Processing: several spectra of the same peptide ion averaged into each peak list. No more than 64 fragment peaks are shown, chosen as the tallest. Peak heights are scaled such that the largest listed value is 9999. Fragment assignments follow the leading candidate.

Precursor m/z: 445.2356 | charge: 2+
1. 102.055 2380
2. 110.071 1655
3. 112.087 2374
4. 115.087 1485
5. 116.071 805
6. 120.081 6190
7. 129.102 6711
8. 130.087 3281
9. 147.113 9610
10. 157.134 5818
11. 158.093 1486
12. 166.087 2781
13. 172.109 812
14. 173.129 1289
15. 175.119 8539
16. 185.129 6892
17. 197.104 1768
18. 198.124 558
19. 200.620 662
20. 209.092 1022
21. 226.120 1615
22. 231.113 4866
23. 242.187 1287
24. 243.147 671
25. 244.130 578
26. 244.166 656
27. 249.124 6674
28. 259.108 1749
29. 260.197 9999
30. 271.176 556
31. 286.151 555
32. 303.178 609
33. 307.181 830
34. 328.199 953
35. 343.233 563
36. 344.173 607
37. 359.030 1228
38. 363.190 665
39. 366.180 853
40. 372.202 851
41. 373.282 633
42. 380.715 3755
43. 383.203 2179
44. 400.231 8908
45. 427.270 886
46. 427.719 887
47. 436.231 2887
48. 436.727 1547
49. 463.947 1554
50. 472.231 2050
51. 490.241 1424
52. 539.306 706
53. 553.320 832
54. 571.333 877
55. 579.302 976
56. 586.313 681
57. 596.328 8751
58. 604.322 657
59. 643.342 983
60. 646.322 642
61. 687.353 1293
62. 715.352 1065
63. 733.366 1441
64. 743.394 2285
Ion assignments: 102.055 a(1) | 112.087 Imm-R-NH3 | 120.081 Imm-F | 158.093 y(1)-NH3 | 175.119 y(1) | 198.124 PQ-CO internal | 226.120 PQ internal | 249.124 a(2) | 259.108 b(2)-H2O | 286.151 y(2)-NH3 | 303.178 y(2) | 307.181 y(5) 2+ | 372.202 y(6)-NH3 2+ | 380.715 y(6) 2+ | 383.203 y(3)-NH3 | 400.231 y(3) | 436.231 precursor-H2O 2+ | 436.727 precursor-NH3 2+ | 472.231 b(4)-H2O | 490.241 b(4) | 539.306 y(4)-NH3 | 596.328 y(5)-NH3 | 687.353 a(6) | 715.352 b(6) | 743.394 y(6)-NH3
Top candidate: EFGRPQR
Posterior probability: 99%
PTMs: none | Molecular formula: C38H60N14O11 | Explained intensity: 47% | Taxon: Escherichia coli

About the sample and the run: The sample analysed here came from Escherichia coli. Fragmentation = HCD.